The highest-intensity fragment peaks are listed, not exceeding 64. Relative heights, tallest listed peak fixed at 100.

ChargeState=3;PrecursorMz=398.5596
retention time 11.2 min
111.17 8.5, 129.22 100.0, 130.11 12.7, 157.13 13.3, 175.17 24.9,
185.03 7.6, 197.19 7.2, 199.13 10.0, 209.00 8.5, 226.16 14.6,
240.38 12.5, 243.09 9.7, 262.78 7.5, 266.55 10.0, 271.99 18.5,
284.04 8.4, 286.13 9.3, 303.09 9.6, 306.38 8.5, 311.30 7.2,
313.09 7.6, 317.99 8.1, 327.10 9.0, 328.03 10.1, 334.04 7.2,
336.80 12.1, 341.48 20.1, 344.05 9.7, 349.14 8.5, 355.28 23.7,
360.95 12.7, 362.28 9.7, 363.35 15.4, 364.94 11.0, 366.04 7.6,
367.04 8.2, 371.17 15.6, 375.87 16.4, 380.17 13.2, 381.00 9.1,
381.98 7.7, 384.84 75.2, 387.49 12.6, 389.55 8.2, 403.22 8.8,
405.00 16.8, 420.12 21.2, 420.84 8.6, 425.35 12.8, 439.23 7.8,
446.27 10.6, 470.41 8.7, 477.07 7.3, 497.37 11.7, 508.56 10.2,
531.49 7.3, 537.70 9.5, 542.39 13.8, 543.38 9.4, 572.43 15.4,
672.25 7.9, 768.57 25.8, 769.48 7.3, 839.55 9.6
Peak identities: 157.13 y1-H2O; 175.17 y1; 355.28 b3; 384.84 y6++; 477.07 y8++; 542.39 y4; 768.57 y6; 769.48 y6 isotope; 839.55 y7
Possible identities: {"LKIAPEHTER": "very high"}
Share of listed intensity explained: 23% | Bond coverage: 5 of 9 | Precursor neutral mass: 1192.657 Da | Residues the ladder does not order: L1-K2, P5-E6, H7-E9

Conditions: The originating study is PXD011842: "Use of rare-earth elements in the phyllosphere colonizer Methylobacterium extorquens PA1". Sample source (organism): Methylorubrum extorquens PA1. The study examines how rare-earth elements such as La3+ regulate methanol dehydrogenases and other proteins in the phyllosphere bacterium Methylobacterium extorquens PA1. Proteomes of bacteria recovered from Arabidopsis thaliana leaves (in planta) were compared with those of bacteria grown on plates, and La3+-regulated proteins were identified in defined media. Sample conditions: strain: PA1; material: bacterial cells. The protein sample was treated with trypsin for digestion. Spectra were recorded on Orbitrap Fusion using HCD fragmentation. Expect fragment mass errors of up to 0.5 m/z.